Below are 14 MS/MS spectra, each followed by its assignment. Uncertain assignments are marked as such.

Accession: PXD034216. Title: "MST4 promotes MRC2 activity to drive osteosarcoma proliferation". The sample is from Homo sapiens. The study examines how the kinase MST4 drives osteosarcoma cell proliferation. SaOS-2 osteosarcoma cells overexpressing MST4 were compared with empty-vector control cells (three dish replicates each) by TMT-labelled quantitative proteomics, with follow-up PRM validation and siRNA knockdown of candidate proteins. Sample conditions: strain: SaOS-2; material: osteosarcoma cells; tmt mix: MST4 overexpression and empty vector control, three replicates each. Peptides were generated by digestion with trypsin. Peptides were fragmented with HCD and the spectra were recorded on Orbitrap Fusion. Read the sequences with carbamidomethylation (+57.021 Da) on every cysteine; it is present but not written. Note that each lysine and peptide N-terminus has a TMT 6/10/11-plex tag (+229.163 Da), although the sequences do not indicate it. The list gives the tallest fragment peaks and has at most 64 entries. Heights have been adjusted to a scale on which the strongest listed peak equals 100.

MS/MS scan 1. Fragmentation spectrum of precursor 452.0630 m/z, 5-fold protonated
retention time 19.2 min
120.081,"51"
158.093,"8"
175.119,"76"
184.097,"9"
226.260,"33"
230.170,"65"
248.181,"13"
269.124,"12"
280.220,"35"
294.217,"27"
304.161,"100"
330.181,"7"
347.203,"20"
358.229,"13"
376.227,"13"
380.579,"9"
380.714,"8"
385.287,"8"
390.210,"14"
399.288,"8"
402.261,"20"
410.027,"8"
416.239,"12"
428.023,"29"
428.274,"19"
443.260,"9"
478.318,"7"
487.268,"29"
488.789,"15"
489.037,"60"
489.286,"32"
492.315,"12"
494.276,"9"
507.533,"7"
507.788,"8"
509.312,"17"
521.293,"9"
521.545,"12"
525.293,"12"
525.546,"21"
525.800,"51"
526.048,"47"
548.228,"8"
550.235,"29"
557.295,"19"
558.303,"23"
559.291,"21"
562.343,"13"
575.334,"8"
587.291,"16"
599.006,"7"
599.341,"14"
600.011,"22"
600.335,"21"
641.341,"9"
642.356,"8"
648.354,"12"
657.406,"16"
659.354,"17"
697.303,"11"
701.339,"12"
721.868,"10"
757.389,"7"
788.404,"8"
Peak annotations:
175.12 y1
304.16 y2
548.23 y4
559.29 y7^2+
557.30 y12^3+
294.22 b1^2+
399.29 b3^2+
492.32 b5^2+
380.58 b6^3+
158.09 y1-NH3
721.87 y10-NH3^2+
230.17 intact tag
Top candidate: KPLGERPKDEDER, 65% / other, 35%

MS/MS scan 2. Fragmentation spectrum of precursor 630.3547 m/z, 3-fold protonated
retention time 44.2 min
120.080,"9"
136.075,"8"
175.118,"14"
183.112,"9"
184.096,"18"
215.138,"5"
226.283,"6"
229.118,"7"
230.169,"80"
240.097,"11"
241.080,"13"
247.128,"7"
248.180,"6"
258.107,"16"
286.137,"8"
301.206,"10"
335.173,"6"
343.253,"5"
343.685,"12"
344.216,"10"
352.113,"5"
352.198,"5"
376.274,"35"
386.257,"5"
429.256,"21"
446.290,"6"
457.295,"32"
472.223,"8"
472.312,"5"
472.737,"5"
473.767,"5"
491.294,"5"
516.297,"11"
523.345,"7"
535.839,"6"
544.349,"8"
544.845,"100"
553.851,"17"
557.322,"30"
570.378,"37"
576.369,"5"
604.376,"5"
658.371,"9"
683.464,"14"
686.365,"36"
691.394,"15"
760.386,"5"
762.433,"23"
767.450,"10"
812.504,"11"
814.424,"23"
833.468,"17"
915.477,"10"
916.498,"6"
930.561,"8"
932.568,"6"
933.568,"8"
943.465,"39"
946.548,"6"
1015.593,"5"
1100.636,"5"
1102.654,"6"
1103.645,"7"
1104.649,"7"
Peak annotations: no ion series assigned
Top candidate: none found

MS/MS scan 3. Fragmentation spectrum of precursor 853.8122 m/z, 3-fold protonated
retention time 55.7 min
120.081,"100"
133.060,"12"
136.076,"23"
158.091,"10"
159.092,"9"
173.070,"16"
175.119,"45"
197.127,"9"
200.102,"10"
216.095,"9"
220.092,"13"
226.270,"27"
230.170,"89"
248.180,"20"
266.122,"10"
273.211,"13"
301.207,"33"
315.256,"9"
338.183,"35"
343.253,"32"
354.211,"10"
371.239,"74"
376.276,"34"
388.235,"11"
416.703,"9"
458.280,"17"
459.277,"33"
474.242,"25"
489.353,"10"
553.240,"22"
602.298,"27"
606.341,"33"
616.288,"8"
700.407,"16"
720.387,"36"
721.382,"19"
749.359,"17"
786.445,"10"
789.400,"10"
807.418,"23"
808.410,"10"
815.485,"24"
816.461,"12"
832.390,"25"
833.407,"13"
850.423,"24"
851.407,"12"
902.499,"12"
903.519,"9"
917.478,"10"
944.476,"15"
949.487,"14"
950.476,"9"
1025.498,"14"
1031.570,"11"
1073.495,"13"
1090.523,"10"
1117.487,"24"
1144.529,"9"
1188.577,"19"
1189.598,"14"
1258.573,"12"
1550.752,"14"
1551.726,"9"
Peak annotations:
376.28 y1
489.35 y2
903.52 y6
1031.57 y7
343.25 b1
786.45 b5
917.48 b6
815.49 y5-NH3
315.26 a1
Top candidate: LELNSMQEQLIQAQNTLK, 40% / other, 60%

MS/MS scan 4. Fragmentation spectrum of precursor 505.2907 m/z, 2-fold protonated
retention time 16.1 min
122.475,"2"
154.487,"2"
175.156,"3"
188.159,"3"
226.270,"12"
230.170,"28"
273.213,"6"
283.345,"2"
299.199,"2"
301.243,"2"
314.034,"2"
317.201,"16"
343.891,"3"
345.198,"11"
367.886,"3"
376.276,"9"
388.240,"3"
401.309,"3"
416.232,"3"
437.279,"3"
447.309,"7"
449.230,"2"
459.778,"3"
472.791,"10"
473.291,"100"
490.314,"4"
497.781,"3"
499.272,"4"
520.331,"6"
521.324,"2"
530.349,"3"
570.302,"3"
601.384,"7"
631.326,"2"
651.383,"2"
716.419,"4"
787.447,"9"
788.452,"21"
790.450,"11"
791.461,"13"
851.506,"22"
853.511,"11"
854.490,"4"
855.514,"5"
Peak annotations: no ion series assigned
Top candidate: no confident match

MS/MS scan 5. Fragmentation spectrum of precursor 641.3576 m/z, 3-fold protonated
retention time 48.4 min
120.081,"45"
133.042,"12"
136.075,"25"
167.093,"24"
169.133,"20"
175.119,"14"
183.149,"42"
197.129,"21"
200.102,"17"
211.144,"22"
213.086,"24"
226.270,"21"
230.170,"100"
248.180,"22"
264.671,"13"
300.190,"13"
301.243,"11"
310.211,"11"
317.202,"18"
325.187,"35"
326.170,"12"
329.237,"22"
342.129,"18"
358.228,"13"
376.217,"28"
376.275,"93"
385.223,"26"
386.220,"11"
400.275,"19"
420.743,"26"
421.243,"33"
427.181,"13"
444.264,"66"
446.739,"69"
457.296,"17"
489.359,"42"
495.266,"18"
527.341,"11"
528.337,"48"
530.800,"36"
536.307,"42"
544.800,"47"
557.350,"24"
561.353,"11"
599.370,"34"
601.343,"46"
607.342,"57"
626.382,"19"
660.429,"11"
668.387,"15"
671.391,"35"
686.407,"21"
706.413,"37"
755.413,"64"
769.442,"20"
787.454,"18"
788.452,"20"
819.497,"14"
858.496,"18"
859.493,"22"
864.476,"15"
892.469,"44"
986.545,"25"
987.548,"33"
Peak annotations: no ion series assigned
Top candidate: not identified

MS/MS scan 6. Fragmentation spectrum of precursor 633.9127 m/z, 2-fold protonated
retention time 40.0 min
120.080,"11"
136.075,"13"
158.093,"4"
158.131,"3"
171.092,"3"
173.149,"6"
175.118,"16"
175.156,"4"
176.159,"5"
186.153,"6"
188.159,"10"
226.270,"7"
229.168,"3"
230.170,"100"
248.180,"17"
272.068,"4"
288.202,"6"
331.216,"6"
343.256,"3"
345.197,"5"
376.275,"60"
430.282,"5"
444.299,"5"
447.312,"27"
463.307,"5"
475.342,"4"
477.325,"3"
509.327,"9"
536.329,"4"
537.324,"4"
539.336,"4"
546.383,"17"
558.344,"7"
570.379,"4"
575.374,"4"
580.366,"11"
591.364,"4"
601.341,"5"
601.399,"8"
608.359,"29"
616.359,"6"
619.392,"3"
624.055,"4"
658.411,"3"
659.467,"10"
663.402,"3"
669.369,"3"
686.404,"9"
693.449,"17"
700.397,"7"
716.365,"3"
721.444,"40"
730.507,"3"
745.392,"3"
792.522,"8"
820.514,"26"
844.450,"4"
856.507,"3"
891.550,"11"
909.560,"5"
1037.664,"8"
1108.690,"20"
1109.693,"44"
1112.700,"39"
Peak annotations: no ion series assigned
Top candidate: unidentified

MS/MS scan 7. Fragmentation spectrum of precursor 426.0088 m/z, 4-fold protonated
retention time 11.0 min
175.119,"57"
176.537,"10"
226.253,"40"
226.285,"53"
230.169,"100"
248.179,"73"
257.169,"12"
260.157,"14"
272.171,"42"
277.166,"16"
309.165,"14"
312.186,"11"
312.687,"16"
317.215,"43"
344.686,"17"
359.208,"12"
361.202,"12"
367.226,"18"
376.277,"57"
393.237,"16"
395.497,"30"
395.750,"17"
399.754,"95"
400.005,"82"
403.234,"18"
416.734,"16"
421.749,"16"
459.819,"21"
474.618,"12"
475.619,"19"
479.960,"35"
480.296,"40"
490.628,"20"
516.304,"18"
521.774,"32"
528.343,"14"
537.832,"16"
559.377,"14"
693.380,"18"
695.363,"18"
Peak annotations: no ion series assigned
Top candidate: unassigned

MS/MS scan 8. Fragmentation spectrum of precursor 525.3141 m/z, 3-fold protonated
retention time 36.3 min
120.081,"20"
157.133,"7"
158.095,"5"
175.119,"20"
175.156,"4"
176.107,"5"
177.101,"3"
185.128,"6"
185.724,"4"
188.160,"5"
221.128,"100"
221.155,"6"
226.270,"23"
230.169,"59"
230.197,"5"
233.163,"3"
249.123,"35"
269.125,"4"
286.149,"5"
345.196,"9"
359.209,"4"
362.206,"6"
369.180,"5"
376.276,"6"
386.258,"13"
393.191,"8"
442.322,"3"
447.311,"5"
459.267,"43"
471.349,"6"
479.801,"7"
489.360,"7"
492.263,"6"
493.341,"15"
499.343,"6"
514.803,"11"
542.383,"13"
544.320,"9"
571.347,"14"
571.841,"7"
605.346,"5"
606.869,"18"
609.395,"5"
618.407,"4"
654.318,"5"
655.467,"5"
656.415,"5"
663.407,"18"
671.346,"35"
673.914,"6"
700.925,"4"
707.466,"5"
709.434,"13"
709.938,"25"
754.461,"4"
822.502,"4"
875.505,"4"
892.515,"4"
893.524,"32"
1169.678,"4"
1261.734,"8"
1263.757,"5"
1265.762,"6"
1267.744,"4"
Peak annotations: no ion series assigned
Top candidate: unidentified

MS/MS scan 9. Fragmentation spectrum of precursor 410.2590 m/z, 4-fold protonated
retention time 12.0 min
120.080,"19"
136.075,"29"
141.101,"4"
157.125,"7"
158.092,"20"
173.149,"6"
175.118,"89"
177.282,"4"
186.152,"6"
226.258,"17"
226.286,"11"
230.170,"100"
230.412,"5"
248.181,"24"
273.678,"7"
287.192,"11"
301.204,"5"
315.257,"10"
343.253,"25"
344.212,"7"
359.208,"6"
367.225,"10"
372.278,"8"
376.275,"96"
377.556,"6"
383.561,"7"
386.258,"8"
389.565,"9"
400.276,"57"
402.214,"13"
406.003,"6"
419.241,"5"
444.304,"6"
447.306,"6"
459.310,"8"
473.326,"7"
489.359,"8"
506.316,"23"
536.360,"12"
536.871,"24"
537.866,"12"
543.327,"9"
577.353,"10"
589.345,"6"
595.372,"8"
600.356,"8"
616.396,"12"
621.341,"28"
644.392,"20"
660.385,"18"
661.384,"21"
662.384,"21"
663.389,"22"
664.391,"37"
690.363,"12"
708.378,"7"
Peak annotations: no ion series assigned
Top candidate: no confident match

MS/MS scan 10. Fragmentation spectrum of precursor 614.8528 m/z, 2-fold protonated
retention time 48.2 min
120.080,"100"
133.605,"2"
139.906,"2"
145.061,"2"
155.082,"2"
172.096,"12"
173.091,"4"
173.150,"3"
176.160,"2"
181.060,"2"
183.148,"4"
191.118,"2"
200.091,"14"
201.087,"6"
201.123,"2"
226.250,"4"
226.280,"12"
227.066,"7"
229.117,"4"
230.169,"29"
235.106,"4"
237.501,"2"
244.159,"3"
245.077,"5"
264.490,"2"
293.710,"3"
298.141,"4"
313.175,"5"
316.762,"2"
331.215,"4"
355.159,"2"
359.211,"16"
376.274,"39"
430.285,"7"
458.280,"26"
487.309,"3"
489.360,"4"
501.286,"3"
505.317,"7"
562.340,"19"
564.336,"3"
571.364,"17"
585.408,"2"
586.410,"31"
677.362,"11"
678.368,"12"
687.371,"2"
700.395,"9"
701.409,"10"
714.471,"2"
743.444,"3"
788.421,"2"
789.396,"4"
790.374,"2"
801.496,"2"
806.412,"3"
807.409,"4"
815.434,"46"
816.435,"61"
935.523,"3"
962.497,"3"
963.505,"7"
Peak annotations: no ion series assigned
Top candidate: not identified

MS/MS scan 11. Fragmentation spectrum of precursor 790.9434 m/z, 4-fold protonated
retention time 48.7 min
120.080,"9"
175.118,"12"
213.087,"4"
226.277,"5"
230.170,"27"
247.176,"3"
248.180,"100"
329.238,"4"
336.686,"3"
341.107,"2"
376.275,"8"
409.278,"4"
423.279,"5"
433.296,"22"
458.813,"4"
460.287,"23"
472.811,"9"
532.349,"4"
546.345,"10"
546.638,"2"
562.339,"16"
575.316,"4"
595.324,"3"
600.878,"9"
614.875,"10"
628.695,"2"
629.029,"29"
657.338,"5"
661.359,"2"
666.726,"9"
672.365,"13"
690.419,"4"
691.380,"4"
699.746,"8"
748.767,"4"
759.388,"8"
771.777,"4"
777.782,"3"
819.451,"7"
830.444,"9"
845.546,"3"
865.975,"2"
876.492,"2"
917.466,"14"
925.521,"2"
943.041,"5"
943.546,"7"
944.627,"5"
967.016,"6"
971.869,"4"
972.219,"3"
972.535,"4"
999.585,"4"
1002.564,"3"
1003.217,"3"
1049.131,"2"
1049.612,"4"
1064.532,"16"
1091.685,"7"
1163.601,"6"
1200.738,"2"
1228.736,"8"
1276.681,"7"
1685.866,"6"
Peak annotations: no ion series assigned
Top candidate: none found

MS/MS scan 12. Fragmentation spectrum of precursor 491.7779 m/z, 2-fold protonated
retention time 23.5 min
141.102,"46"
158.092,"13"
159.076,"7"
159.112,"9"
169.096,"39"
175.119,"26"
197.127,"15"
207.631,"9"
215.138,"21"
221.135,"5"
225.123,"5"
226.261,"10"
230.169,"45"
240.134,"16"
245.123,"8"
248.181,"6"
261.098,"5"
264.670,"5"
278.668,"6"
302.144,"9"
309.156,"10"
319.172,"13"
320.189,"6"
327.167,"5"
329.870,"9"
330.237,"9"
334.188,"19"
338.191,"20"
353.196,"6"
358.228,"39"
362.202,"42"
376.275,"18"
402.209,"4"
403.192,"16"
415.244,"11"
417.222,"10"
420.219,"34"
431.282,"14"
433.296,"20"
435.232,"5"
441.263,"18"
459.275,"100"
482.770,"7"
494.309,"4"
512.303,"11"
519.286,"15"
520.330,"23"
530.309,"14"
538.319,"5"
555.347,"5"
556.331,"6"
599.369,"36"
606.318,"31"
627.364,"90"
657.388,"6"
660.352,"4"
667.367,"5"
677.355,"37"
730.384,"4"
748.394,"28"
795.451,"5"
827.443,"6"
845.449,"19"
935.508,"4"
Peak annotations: no ion series assigned
Top candidate: unidentified

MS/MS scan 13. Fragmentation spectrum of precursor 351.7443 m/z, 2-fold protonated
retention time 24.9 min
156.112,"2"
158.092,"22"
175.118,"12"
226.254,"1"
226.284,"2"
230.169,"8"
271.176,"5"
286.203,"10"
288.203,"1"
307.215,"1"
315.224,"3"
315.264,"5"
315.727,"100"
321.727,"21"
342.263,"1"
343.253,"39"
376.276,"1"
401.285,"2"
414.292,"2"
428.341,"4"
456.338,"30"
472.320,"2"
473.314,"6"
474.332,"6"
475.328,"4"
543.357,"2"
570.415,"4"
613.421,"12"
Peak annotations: no ion series assigned
Top candidate: no confident match

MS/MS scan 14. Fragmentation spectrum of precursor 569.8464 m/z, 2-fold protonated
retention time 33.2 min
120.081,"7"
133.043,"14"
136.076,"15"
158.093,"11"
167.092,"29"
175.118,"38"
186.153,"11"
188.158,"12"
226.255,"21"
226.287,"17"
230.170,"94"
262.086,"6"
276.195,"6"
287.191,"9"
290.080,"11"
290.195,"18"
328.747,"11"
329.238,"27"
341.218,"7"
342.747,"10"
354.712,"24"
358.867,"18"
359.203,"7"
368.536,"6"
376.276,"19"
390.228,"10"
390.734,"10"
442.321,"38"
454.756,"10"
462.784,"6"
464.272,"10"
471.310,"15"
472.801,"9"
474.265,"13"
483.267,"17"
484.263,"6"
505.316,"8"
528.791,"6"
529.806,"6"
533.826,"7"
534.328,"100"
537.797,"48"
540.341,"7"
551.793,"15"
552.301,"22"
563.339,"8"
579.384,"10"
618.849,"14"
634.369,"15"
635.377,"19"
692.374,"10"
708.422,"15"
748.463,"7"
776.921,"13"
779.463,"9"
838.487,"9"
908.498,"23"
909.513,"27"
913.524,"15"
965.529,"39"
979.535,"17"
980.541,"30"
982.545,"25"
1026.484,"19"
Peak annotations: no ion series assigned
Top candidate: no peptide assigned